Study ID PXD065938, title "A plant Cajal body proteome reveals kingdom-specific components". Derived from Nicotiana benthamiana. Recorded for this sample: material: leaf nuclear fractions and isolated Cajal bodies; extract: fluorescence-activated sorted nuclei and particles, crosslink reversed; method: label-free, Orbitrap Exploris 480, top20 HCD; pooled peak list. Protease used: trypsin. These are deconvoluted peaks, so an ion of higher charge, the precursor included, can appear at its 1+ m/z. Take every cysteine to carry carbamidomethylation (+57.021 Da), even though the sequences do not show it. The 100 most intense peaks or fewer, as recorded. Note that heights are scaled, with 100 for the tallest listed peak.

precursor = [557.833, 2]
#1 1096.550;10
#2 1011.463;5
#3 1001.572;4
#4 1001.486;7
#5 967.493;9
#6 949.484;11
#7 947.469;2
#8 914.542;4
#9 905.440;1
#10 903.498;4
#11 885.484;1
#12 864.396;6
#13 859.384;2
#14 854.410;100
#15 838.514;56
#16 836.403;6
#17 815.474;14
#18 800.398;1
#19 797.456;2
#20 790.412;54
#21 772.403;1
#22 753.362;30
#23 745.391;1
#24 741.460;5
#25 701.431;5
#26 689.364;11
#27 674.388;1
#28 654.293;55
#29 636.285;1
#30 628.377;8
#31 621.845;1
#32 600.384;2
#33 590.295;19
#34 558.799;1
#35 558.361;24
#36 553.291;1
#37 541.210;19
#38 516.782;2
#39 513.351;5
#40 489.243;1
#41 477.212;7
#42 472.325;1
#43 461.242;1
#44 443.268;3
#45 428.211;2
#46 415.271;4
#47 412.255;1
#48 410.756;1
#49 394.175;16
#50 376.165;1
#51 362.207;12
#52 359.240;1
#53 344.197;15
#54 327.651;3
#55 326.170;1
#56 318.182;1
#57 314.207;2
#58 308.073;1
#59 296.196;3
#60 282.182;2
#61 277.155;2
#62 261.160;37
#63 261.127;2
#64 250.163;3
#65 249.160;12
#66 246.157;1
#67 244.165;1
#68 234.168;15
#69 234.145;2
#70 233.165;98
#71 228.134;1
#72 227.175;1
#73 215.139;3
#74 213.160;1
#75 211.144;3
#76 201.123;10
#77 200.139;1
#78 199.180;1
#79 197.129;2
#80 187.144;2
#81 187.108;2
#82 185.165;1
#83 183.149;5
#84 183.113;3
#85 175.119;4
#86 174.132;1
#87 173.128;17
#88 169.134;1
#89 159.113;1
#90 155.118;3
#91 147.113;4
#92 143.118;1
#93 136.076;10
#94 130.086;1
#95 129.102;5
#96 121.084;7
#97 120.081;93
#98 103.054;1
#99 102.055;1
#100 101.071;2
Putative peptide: LSVNTQLLAR [fairly high, 90%]
Modified residues: none; Chemical formula: C48H87N15O15; Matched intensity: 8%; Order taken from the database: none
Fragment annotation: 175.119 -> y1+ | 246.157 -> y2+ | 359.240 -> y3+ | 472.325 -> y4+ | 600.384 -> y5+ | 701.431 -> y6+ | 815.474 -> y7+ | 914.542 -> y8+ | 1001.572 -> y9+ | 201.123 -> b2+ | 797.456 -> y7-H2O+ | 183.113 -> b2-H2O+ | 282.182 -> b3-H2O+ | 173.128 -> a2+ | 101.071 -> Q immonium | 174.132 -> a2+ 13C